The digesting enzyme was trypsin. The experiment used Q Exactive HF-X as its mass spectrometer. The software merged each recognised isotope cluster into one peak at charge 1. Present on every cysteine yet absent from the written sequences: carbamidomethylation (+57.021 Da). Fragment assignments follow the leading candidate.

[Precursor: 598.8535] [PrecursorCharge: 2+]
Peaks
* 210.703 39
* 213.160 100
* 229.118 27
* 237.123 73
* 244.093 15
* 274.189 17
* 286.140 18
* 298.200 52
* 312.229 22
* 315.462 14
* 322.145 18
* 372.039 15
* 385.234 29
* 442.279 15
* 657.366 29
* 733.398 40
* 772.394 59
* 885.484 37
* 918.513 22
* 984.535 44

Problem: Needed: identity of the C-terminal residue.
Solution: Arginine, R.

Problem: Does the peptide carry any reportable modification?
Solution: No modification to report.

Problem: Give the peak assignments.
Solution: y4 at 442.279; y6 at 657.366; y7 at 772.394; y8 at 885.484; y9 at 984.535; b2 at 213.160; b3 at 312.229; internal ID at 229.118; internal DQ at 244.093

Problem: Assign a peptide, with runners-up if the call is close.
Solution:
1. VIVIDQSPIGR | confident

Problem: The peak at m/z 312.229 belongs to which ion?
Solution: You are looking at b3 at m/z 312.229, which corresponds to the first 3 residues (VIV), charge 1+.